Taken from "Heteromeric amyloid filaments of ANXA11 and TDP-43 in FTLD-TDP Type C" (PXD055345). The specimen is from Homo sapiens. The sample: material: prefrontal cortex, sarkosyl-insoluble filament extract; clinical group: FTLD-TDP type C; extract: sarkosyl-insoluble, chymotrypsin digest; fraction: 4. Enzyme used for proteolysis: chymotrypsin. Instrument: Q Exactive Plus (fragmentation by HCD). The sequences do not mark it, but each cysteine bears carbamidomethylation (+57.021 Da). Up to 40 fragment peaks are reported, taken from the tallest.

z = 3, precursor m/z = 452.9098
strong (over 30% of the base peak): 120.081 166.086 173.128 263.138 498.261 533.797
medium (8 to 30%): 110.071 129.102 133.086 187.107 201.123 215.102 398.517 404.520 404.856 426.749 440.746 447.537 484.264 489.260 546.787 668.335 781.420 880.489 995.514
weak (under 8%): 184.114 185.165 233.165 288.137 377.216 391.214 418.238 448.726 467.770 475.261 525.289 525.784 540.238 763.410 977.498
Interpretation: SLDHSKLVDVPF
How sure: 0.99
PTMs: none
Formula: C62H97N15O19
Theoretical neutral mass: 1355.7085 Da
Precursor error: -0.7 ppm
Matched intensity: 66%
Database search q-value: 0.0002
From protein: Amyloid beta precursor protein binding family B member 1 (APBB1, O00213)
Location: 517-528
Species: Homo sapiens
Measured neutral mass: 1355.708 Da
Residues the ladder does not order: S1-L2, D3-S5
Ions assigned:
immonium H	110.071
immonium F	120.081
y1	166.086
a2	173.128
VD-CO internal	187.107
b2	201.123
VD internal	215.102
y2	263.138
b7(2+)	391.214
b8(2+)	440.746
b9-H2O(2+)	489.260
b9(2+)	498.261
b5	540.238
b6	668.335
b7-H2O	763.410
b7	781.420
b8	880.489
b9-H2O	977.498
b9	995.514